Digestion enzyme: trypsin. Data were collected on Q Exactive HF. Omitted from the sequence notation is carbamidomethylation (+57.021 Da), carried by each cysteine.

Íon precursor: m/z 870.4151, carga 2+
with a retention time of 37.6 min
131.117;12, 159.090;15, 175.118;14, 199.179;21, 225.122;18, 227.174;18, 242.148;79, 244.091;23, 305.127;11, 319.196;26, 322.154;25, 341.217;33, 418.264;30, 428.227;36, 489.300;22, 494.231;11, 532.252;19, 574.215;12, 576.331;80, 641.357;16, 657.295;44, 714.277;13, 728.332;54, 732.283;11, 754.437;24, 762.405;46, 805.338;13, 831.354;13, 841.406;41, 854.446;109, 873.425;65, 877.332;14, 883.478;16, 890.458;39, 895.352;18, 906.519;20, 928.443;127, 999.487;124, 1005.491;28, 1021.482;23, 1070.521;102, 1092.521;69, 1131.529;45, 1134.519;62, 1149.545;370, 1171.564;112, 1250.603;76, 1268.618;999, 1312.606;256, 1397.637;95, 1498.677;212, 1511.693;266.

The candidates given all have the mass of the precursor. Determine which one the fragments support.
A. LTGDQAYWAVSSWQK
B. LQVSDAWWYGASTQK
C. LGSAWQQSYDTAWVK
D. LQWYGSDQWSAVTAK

Selected: D, LQWYGSDQWSAVTAK. b and y ions that find a matching peak: 0 for A, 5 for B, 1 for C and 13 for D.

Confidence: almost certain
Peak labels: 319.196 -> y3 | 418.264 -> y4 | 489.300 -> y5 | 576.331 -> y6 | 762.405 -> y7 | 890.458 -> y8 | 1005.491 -> y9 | 1092.521 -> y10 | 1149.545 -> y11 | 1312.606 -> y12 | 1498.677 -> y13 | 242.148 -> b2 | 428.227 -> b3 | 1131.529 -> y11-H2O | 225.122 -> b2-NH3 | 159.090 -> immonium W